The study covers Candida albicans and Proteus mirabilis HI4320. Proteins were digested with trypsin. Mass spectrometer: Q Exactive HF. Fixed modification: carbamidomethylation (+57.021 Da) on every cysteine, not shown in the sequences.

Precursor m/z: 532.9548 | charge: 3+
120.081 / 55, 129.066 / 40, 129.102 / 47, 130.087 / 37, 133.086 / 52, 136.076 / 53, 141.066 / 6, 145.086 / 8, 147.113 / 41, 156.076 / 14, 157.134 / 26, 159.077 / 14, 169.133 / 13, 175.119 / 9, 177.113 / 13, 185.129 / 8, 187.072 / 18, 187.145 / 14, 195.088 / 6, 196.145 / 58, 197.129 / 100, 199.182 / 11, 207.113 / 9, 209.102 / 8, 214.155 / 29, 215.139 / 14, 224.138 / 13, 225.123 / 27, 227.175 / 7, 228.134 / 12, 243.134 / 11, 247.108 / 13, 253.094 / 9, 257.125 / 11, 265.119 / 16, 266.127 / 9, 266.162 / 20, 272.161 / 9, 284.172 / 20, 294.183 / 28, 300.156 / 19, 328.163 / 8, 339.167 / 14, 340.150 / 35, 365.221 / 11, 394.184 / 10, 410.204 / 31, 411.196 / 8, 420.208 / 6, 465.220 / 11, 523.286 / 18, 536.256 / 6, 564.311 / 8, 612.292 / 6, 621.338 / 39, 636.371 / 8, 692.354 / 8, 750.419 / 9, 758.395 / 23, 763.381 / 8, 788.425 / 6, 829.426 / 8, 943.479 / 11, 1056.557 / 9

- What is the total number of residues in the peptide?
  Residues: 15.

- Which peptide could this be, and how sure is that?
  {"QIDAILNAHGAQAFK": 0.99}

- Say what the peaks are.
  120.081 immonium F; 129.102 y1-H2O; 130.087 y1-NH3; 147.113 y1; 214.155 a2; 224.138 b2-H2O; 225.123 b2-NH3; 257.125 internal GAQ; 266.127 internal AHG; 294.183 y2; 300.156 internal IDA; 328.163 internal GAQA; 339.167 b3-H2O; 340.150 b3-NH3; 365.221 y3; 394.184 internal HGAQ; 410.204 b4-H2O; 523.286 b5-H2O; 564.311 y5; 621.338 y6; 636.371 b6-H2O; 750.419 b7-H2O; 758.395 y7; 829.426 y8; 943.479 y9; 1056.557 y10

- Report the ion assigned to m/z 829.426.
  The peak at m/z 829.426 belongs to y8, i.e. the last 8 residues (AHGAQAFK), charge 1+.

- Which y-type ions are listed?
  y1, y2, y3, y5, y6, y7, y8, y9 and y10.